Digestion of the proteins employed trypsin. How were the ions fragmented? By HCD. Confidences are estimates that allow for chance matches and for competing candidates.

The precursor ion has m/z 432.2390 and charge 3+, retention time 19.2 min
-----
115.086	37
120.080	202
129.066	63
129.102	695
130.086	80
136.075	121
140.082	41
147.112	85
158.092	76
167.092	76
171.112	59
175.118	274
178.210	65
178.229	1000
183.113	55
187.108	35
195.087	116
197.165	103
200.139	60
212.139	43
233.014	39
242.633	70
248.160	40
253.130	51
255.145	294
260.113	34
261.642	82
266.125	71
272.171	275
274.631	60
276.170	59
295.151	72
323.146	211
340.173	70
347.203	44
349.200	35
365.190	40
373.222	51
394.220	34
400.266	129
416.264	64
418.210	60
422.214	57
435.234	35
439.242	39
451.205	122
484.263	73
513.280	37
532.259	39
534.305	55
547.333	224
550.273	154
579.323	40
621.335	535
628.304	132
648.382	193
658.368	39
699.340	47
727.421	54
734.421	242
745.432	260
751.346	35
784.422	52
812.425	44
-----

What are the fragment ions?
| m/z | ion |
|---|---|
| 120.080 | F immonium |
| 129.066 | b2 |
| 158.092 | a3 |
| 175.118 | y1 |
| 255.145 | y2-17 |
| 266.125 | AGH internal |
| 272.171 | y2 |
| 295.151 | a4 |
| 323.146 | b4 |
| 365.190 | HQV internal |
| 373.222 | y6^2 |
| 400.266 | y3 |
| 422.214 | GHQV internal |
| 451.205 | b5 |
| 532.259 | b6-18 |
| 547.333 | y4 |
| 550.273 | b6 |
| 648.382 | y5 |
| 727.421 | y6-18 |
| 745.432 | y6 |

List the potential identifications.
GAGHQVPTFKPR (secure)

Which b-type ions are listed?
b2, b4, b5 and b6.

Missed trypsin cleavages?
No.

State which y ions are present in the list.
y1, y2, y3, y4, y5 and y6.